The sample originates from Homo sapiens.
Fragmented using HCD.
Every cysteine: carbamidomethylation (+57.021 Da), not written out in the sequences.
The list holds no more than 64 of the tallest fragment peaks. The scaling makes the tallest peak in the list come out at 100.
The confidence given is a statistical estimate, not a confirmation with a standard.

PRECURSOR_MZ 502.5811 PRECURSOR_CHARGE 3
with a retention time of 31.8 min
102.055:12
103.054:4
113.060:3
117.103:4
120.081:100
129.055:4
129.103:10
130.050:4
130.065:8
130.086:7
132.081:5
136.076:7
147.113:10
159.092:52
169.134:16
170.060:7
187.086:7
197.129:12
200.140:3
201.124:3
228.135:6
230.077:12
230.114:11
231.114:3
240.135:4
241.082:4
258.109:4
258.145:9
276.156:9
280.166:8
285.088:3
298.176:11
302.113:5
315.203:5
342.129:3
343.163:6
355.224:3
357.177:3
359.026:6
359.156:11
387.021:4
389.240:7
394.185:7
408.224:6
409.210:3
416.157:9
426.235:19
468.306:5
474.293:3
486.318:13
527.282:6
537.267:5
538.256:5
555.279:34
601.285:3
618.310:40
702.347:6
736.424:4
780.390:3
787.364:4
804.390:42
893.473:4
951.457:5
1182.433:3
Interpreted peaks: 147.11 -> y1 +K, 276.16 -> y2 +E, 389.24 -> y3 +L, 618.31 -> y5 +DN, 804.39 -> y6 +W, 951.46 -> y7 +F, 197.13 -> b2 +PV, 298.18 -> b3 +T, 426.24 -> b4 +Q, 555.28 -> b5 +E, 702.35 -> b6 +F, 129.10 -> y1-H2O, 130.09 -> y1-NH3, 258.15 -> y2-H2O, 601.29 -> y5-NH3, 787.36 -> y6-NH3, 394.19 -> y6-NH3^2, 280.17 -> b3-H2O, 408.22 -> b4-H2O, 409.21 -> b4-NH3, 537.27 -> b5-H2O, 538.26 -> b5-NH3, 169.13 -> a2, 527.28 -> a5, 200.14 -> NL-CO internal, 201.12 -> VT internal, 228.14 -> NL internal, 230.08 -> DN internal, 230.11 -> TQ internal, 258.11 -> QE internal, 302.11 -> WD internal, 343.16 -> DNL internal, 357.18 -> NLE internal, 359.16 -> TQE internal, 416.16 -> WDN internal, 102.06 -> immonium E, 120.08 -> immonium F, 159.09 -> immonium W
Interpretation: PVTQEFWDNLEK (confidence 0.99)
Chemical formula: C69H100N16O22
Calculated monoisotopic mass: 1504.7198 Da
Intensity explained: 81%
Cleavages seen: 9 of 11
Organism: Homo sapiens